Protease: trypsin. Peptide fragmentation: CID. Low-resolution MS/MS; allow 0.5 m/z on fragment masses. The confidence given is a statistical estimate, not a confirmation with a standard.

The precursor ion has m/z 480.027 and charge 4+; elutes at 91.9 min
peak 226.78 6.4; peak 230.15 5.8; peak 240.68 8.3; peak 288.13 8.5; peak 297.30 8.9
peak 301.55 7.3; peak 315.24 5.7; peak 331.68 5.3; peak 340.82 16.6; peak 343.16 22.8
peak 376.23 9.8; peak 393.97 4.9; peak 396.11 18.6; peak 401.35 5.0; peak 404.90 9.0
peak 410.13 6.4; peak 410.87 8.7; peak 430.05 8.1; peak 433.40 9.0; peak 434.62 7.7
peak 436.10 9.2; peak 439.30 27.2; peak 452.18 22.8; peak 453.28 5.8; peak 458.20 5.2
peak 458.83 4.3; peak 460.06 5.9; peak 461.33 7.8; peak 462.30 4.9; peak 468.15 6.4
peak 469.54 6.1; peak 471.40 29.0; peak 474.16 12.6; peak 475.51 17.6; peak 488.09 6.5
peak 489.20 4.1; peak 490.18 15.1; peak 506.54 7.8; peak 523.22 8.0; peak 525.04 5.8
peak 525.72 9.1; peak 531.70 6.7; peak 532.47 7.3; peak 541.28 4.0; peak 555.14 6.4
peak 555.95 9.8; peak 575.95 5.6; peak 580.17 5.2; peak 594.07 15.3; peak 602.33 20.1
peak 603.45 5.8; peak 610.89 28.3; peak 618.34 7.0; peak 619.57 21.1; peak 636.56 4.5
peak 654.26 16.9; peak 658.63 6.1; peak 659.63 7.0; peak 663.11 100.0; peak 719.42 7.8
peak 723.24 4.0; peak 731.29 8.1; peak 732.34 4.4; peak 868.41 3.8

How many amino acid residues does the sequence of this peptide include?
14 residues in total.

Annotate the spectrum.
288.13 is y2, 401.35 is y3, 602.33 is y5, 731.29 is y6, 868.41 is y7, 619.57 is y10^2, 663.11 is y11^2, 719.42 is y12^2, 343.16 is b1, 240.68 is b2^2, 297.30 is b3^2, 340.82 is b4^2, 404.90 is b5^2, 594.07 is b8^2, 439.30 is b9^3, 315.24 is a1, 452.18 is a2, 525.72 is b7^2 or y13^3, 475.51 is prec-H2O^4, 603.45 is y5 isotope, 732.34 is y6 isotope

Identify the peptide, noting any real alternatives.
(+229.16)-LHISQLQHENSILR
Match probability: 0.99

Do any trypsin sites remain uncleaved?
Zero.

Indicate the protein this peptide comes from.
Dynactin subunit 1 (Dctn1, O08788, Mus musculus), residues 1102 to 1115.

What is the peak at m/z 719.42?
Assignment for m/z 719.42: y12^2, i.e. the last 12 residues (ISQLQHENSILR), charge 2+.

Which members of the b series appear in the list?
b1, b2, b3, b4, b5, b8 and b9.